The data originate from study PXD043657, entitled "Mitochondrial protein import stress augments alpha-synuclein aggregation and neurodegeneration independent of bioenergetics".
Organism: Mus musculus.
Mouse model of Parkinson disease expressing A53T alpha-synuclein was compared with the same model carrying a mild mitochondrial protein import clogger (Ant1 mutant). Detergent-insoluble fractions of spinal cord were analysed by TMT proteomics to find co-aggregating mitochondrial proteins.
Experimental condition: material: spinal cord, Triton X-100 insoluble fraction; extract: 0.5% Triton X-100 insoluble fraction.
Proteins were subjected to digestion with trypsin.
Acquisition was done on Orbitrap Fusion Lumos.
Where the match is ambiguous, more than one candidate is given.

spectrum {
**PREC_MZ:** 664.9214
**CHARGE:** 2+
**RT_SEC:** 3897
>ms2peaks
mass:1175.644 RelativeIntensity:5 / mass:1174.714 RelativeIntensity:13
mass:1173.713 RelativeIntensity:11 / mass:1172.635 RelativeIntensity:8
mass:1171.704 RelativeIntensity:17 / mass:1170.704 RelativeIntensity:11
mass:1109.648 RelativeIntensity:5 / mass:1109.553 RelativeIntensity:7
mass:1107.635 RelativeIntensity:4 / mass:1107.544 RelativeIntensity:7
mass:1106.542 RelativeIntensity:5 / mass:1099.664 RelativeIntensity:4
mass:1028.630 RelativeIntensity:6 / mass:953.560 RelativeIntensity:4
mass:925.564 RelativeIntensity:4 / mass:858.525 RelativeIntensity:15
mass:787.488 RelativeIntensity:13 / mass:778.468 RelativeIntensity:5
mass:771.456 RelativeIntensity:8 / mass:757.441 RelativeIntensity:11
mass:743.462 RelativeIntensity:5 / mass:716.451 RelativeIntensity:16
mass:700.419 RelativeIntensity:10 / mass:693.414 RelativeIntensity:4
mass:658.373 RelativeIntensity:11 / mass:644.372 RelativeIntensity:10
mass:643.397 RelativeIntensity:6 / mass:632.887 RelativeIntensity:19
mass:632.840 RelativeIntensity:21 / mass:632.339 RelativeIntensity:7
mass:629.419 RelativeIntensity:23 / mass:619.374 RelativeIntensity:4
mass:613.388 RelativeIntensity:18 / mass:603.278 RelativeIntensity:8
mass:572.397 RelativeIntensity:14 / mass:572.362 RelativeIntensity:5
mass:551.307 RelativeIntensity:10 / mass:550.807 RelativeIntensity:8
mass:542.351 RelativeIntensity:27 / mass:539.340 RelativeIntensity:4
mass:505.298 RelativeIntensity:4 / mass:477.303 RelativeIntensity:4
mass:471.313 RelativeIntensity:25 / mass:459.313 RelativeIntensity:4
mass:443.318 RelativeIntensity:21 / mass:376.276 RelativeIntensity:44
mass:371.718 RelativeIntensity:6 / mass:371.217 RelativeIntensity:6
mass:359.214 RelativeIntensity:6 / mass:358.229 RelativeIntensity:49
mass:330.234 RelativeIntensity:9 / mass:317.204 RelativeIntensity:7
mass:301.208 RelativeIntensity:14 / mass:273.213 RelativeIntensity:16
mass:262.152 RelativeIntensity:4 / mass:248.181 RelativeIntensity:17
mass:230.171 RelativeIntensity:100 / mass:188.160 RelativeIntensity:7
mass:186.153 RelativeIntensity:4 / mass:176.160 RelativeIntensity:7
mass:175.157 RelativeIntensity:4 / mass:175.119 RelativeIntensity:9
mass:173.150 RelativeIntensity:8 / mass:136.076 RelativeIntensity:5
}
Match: (+229.16)-AGIAASGPVK(+229.16) - very high
Modifications: a TMT 6/10/11-plex tag on the N-terminus and a TMT 6/10/11-plex tag on K10
Formula: C54[13C]8H107N13[15N]2O16
Theoretical neutral mass: 1327.8229 Da
Mass error: +4.0 ppm
Backbone bonds with an ion: 8 of 9
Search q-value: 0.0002
Protein: Microtubule-associated protein 1B (Map1b, P14873)
Observed mass: 1327.828 Da
Specificity: one end was not made by the enzyme
Stretches of unproven order: P8-V9
Fragment matches: 376.276 = y1, 572.397 = y3, 629.419 = y4, 716.451 = y5, 787.488 = y6, 858.525 = y7, 1028.630 = y9, 301.208 = b1, 358.229 = b2, 471.313 = b3, 542.351 = b4, 613.388 = b5, 700.419 = b6, 757.441 = b7, 953.560 = b9, 477.303 = y8-H2O++, 273.213 = a1, 330.234 = a2, 443.318 = a3, 925.564 = a9, 230.171 = tag ion